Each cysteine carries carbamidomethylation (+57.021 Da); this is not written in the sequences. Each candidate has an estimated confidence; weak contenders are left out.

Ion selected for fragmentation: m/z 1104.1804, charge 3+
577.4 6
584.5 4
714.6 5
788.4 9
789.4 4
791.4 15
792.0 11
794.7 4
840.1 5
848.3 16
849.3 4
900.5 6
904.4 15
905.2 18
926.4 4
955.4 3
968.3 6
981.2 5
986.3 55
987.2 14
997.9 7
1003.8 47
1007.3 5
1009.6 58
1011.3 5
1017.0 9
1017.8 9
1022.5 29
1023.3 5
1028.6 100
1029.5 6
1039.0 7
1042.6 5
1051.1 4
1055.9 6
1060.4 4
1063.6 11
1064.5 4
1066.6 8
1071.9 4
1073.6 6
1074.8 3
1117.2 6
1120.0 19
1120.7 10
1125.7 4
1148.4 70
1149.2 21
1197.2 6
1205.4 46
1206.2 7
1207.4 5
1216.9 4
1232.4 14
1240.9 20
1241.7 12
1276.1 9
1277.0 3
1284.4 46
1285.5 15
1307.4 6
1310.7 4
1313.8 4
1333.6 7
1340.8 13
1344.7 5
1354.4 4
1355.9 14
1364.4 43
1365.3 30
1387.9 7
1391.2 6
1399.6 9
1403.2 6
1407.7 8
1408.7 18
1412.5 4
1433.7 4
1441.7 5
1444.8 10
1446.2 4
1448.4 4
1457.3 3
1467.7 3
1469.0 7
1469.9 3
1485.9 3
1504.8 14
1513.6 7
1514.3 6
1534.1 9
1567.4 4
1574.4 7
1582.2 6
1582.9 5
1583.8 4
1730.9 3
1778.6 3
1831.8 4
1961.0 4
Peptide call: [Formyl]-SLGPNSCSANGPGLYLIHGPNLYCYSDVEK
Confidence: 0.75
Other contenders: S[Formyl]LGPNSCSANGPGLYLIHGPNLYCYSDVEK (0.10)
These differ only in where the modification sits.
Protein: Hemopexin (HPX, P02790); Species: Homo sapiens; Neutral mass: 3309.519 Da
Fragment matches, assuming the first: {"y5": 577.4, "y7 +CY": 900.5, "y8 +Y": 1063.6, "y12": 1444.8, "y13^2+ +H": 791.4, "y14^2+ +I": 848.3, "y15^2+ +L": 904.4, "y16^2+ +Y": 986.3, "y17^2+ +L": 1042.6, "y19^2+ +PG": 1120.0, "y20^2+ +G": 1148.4, "y21^2+ +N": 1205.4, "y22^2+ +A": 1240.9, "y23^2+ +S": 1284.4, "y24^2+ +C": 1364.4, "y25^2+ +S": 1407.7, "b6": 584.5, "b11": 1073.6, "b14 +PGL": 1340.8, "b29^2+": 1582.9, "y8 isotope": 1064.5}

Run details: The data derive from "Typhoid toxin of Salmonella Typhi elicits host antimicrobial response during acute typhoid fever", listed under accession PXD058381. Sample: Homo sapiens. Sample details: material: blood plasma, immunodepleted of 14 abundant proteins. Protease used: trypsin. MS2 spectra: CID, acquired on LTQ Orbitrap Elite. Expect fragment mass errors of up to 0.5 m/z.